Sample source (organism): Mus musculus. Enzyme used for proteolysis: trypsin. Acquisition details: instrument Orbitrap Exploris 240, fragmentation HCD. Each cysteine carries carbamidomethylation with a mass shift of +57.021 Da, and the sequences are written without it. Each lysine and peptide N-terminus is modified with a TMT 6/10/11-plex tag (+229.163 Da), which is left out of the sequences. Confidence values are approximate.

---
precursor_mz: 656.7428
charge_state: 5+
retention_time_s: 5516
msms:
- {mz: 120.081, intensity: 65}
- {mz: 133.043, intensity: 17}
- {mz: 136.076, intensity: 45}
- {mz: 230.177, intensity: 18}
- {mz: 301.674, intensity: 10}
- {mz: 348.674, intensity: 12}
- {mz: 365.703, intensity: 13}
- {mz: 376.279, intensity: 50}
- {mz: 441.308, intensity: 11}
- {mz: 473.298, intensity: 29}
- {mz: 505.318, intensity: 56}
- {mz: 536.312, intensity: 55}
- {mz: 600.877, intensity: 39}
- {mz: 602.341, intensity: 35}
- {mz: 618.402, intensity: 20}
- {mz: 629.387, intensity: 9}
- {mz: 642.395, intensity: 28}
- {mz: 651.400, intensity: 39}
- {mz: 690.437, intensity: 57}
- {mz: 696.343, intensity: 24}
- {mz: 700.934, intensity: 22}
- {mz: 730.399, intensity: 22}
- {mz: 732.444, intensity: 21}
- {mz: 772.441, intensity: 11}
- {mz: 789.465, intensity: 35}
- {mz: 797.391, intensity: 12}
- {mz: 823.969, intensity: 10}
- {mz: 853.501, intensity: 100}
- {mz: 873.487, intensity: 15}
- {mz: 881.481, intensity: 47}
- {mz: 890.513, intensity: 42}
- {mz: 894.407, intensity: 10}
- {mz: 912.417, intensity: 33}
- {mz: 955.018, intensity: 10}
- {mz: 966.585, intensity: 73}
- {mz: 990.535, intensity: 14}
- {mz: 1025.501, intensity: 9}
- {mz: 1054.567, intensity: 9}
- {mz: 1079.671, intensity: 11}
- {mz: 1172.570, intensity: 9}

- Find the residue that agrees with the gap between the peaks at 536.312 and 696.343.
  The step is 160.031; cysteine (C) with carbamidomethylation has residue mass 160.031 and matches it.

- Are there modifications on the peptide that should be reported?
  None.

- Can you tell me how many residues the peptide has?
  The peptide is 22 residues long.

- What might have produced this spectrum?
  ATAEQLKTVMDDFAQFLDTCCK - strong

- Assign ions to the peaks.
  376.279 -> y1+; 536.312 -> y2+; 696.343 -> y3+; 348.674 -> y3++; 797.391 -> y4+; 912.417 -> y5+; 1025.501 -> y6+; 1172.570 -> y7+; 473.298 -> b3+; 602.341 -> b4+; 730.399 -> b5+; 600.877 -> b7++; 651.400 -> b8++; 700.934 -> b9++; 823.969 -> b11++; 881.481 -> b12++; 955.018 -> b13++; 990.535 -> b14++; 1054.567 -> b15++; 894.407 -> y5-H2O+; 642.395 -> b8-H2O++; 120.081 -> imm(F); 133.043 -> imm(C(cam))

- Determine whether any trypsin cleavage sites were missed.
  Yes: after K7 (1 in all).